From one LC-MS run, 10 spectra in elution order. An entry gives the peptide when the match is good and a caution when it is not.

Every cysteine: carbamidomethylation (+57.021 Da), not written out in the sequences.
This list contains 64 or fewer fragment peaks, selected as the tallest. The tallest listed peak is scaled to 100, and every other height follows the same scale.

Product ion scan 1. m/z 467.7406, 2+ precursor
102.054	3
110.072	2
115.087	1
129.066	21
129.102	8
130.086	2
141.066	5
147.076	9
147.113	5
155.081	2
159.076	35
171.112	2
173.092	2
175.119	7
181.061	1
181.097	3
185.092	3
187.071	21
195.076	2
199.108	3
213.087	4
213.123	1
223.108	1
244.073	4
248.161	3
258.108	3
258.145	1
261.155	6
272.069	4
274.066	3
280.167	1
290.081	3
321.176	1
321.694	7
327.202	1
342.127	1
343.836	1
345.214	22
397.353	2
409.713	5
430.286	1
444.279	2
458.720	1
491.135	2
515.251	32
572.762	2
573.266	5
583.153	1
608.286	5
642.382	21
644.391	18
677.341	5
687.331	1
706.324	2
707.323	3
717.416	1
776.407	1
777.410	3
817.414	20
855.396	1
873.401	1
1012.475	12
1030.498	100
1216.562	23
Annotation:
147.11 y1
321.18 y3
677.34 y6
776.41 y7
159.08 b2
258.15 b3
129.10 y1-H2O
130.09 y1-NH3
141.07 b2-H2O
102.05 Imm-E
Best hit: SAVNEISSK
P(correct): 90%
Chemical formula: C38H67N11O16 | Theoretical neutral mass: 933.4767 Da

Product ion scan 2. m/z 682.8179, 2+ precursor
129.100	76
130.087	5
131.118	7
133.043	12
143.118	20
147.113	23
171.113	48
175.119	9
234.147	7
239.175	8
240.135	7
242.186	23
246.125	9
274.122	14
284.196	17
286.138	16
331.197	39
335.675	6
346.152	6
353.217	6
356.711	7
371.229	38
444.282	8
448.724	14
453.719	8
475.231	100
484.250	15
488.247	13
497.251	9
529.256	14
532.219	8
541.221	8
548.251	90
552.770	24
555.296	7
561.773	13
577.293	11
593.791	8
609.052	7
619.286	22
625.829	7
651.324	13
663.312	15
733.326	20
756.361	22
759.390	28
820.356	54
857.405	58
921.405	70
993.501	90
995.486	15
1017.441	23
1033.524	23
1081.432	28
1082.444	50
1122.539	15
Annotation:
175.12 y1
548.25 y4
619.29 y5
733.33 y6
820.36 y7
921.41 y8
1081.43 y9
541.22 y9^2
171.11 b2
284.20 b3
484.25 y4-CH4SO
756.36 y7-CH4SO
857.41 y8-CH4SO
1017.44 y9-CH4SO
532.22 y9-H2O^2
143.12 a2
133.04 Imm-C(cam)
Best hit: VAICTSNAPM(ox)ER
P(correct): 99%
Chemical formula: C54H93N17O20S2 | Theoretical neutral mass: 1363.6224 Da
Likely also present: LKEPHGEELPSK (2+, m/z 682.36): y1 147.11, b2 242.19, y3 331.20, b3 371.23, y4 444.28, y7 759.39, y9 993.50, b9 1033.52, y10 1122.54

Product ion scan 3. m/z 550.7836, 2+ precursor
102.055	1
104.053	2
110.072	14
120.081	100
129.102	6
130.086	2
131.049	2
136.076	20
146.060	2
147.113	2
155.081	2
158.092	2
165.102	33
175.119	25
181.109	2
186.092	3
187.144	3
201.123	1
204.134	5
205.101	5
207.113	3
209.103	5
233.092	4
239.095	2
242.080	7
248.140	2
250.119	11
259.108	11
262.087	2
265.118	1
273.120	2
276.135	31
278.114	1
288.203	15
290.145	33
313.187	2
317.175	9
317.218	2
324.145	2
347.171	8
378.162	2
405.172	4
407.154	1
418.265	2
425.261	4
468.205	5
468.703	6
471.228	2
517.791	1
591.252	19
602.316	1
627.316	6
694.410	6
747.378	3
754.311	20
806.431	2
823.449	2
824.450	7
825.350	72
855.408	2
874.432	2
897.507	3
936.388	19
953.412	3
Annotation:
147.11 y1
204.13 y2
317.22 y3
418.27 y4
694.41 y6
823.45 y7
278.11 b2
407.15 b3
129.10 y1-H2O
130.09 y1-NH3
201.12 y4-NH3^2
806.43 y7-NH3
250.12 a2
102.06 Imm-E
136.08 Imm-Y
Best hit: NYEYLTIGK
P(correct): 90%
Chemical formula: C51H77N11O16 | Theoretical neutral mass: 1099.5550 Da
Likely also present: FQAYWDDR (2+, m/z 550.74): y1 175.12, b2 276.14, y2 290.15, b3 347.17, y3 405.17, y4 591.25, y5 754.31, y6 825.35, y7 953.41

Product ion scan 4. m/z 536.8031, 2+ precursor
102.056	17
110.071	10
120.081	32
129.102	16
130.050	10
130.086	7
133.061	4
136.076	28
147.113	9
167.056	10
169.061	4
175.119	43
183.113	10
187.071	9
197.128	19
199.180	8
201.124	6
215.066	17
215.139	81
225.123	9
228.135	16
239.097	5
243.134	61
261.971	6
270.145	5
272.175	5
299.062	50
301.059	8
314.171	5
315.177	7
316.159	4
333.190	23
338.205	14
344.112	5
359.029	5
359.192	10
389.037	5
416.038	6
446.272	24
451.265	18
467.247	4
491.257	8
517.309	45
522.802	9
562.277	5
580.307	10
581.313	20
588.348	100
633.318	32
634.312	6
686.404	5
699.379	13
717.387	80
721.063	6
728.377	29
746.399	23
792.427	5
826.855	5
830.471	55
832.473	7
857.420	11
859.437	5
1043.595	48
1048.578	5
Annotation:
175.12 y1
333.19 y3
446.27 y4
517.31 y5
588.35 y6
717.39 y7
359.19 y7^2
830.47 y8
243.13 b2
315.18 y3-H2O
316.16 y3-NH3
699.38 y7-H2O
225.12 b2-H2O
338.21 b3-H2O
467.25 b4-H2O
102.06 a1
215.14 a2
183.11 internal-LS-H2O
201.12 internal-LS
314.17 internal-LEA
Best hit: ELLEAALSAR
P(correct): 99%
Chemical formula: C46H81N13O16 | Theoretical neutral mass: 1071.5924 Da

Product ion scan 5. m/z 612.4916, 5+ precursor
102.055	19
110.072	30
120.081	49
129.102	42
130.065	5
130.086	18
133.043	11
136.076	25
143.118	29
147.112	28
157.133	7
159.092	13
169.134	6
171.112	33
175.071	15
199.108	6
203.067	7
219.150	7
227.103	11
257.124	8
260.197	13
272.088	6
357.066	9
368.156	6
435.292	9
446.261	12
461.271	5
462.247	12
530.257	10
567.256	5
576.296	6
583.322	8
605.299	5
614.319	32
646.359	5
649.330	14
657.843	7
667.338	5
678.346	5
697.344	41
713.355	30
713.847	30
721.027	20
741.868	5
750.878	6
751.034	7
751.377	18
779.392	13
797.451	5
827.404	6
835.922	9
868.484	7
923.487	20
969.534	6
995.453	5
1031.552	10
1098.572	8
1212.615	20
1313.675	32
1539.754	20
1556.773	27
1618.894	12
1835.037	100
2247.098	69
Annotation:
147.11 y1
260.20 y2
461.27 y4
576.30 y5
713.36 y6
923.49 y8
462.25 y8^2
713.85 y12^2
1539.75 y13
530.26 b5
129.10 y1-H2O
130.09 y1-NH3
368.16 internal-TEH
102.06 Imm-E
110.07 Imm-H
120.08 Imm-F
133.04 Imm-C(cam)
136.08 Imm-Y
Best hit: SGKQEFECSVTEHIPEYNPLHDSNLK
P(correct): 90%
Chemical formula: C132H200N36O46S | Theoretical neutral mass: 3057.4138 Da

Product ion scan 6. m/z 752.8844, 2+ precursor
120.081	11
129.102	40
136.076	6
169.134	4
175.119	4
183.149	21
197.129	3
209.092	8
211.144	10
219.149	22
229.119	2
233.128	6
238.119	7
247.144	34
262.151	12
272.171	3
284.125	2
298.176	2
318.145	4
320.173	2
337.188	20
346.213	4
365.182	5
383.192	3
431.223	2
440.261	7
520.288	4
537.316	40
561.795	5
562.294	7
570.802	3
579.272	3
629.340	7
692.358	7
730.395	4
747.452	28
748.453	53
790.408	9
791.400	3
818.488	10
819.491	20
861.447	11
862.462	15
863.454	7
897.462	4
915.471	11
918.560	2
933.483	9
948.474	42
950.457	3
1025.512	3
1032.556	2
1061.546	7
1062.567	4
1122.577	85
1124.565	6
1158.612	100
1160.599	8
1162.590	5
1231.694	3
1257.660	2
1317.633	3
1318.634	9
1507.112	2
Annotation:
175.12 y1
262.15 y2
579.27 y5
692.36 y6
862.46 y8
1122.58 y10
561.80 y10^2
284.13 b3
383.19 b4
209.09 b2-H2O
365.18 b4-H2O
318.15 internal-PYG
136.08 Imm-Y
Best hit: EPGVPYGILTTDSR
P(correct): 99%
Chemical formula: C66H105N17O23 | Theoretical neutral mass: 1503.7569 Da

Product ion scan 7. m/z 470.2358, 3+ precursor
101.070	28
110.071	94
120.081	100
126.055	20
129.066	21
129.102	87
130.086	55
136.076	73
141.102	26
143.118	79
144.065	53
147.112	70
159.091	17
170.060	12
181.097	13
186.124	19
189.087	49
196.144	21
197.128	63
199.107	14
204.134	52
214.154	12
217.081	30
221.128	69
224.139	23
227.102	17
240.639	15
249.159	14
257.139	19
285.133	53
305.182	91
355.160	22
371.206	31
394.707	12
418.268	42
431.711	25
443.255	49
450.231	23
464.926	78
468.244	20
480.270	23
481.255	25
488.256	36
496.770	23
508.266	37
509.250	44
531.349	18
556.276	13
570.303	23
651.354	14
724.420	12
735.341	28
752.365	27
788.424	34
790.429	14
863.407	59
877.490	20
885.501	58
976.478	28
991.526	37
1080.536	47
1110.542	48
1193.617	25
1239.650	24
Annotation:
147.11 y1
651.35 y5
394.71 y6^2
217.08 b2
129.10 y1-H2O
130.09 y1-NH3
189.09 a2
101.07 Imm-Q
110.07 Imm-H
136.08 Imm-Y
Best hit: DTLYQHMLM(ox)IK
P(correct): 50%
Runners-up: DTLYQHM(ox)LMIK, 35%
Likely also present: QLFHPEQLITGK (3+, m/z 470.93): y2 204.13, y3 305.18, y4 418.27, y5 531.35, b6 752.37, y8 885.50

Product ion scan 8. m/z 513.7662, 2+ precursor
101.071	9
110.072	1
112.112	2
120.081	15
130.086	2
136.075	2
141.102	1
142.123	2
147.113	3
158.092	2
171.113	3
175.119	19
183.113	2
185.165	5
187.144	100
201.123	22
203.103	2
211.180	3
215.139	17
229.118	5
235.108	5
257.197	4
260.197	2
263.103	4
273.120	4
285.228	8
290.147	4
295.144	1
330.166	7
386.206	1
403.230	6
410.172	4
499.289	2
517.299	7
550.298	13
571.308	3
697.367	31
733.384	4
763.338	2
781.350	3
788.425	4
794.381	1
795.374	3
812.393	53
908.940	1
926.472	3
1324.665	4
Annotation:
175.12 y1
290.15 y2
403.23 y3
550.30 y4
697.37 y5
812.39 y6
215.14 b2
330.17 b3
158.09 y1-NH3
273.12 y2-NH3
386.21 y3-NH3
794.38 y6-H2O
795.37 y6-NH3
187.14 a2
201.12 internal-LD-CO
229.12 internal-LD
235.11 internal-DF-CO
263.10 internal-DF
295.14 internal-FF
410.17 internal-DFF
120.08 Imm-F
Best hit: TLDFFIDR
P(correct): 99%
Chemical formula: C48H71N11O14 | Theoretical neutral mass: 1025.5182 Da

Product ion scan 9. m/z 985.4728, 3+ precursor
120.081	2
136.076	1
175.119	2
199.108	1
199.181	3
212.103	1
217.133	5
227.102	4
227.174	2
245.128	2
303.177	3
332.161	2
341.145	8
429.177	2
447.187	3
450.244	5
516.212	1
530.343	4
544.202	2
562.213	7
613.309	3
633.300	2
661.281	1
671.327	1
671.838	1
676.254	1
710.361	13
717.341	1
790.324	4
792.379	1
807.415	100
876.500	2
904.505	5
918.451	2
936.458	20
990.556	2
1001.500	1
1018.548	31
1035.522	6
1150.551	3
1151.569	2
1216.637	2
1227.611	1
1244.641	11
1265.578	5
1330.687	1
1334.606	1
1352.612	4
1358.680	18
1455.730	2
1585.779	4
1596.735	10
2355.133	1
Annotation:
175.12 y1
303.18 y2
450.24 y3
613.31 y4
710.36 y5
807.42 y6
936.46 y7
1035.52 y8
1150.55 y9
1265.58 y10
633.30 y10^2
1352.61 y11
1596.74 y13
227.17 b2
530.34 b4
904.51 b7
1018.55 b8
1244.64 b10
1358.68 b11
1455.73 b12
918.45 y7-H2O
1334.61 y11-H2O
1227.61 b10-NH3
671.33 b11-NH3^2
1585.78 b13-NH3
199.18 a2
990.56 a8
1330.69 a11
199.11 internal-PE-CO
212.10 internal-PN
217.13 internal-PF-CO
227.10 internal-PE
245.13 internal-PF
332.16 internal-PFS
341.15 internal-NPE
447.19 internal-PFSD
562.21 internal-PFSDD
661.28 internal-PFSDDV
120.08 Imm-F
136.08 Imm-Y
Best hit: LIFRPNYNPENPFSDDVEPPYFQR
P(correct): 99%
Chemical formula: C137H192N34O40 | Theoretical neutral mass: 2953.4035 Da

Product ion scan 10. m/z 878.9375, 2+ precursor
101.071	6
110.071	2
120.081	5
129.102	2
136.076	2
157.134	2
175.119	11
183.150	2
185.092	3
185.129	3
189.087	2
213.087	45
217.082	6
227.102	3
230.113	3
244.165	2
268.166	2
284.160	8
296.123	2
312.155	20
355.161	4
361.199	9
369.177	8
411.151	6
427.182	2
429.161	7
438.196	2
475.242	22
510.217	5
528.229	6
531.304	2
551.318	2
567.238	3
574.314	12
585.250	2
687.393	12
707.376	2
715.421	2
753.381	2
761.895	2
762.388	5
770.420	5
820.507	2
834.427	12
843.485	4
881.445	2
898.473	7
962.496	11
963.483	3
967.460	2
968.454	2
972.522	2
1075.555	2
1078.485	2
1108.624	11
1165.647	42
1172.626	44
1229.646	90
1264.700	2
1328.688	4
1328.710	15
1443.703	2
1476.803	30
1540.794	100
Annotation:
175.12 y1
361.20 y2
475.24 y3
574.31 y4
687.39 y5
834.43 y6
962.50 y7
1172.63 y9
1229.65 y10
1328.71 y11
1540.79 y13
217.08 b2
429.16 b4
528.23 b5
585.25 b6
1108.62 y9-CH4SO
1165.65 y10-CH4SO
1476.80 y13-CH4SO
761.90 y13-H2O^2
762.39 y13-NH3^2
296.12 b3-H2O
411.15 b4-H2O
510.22 b5-H2O
567.24 b6-H2O
189.09 a2
185.09 internal-PD-CO
213.09 internal-PD
268.17 internal-GPL
312.16 internal-PDV
369.18 internal-PDVG
101.07 Imm-Q
Best hit: DTPDVGPLQM(ox)LVNWR
P(correct): 99%
Chemical formula: C77H121N21O24S | Theoretical neutral mass: 1755.8614 Da

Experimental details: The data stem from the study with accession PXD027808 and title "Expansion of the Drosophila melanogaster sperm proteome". Organism of origin: Drosophila melanogaster. Digestion was done with trypsin. Instrument of acquisition: Q Exactive.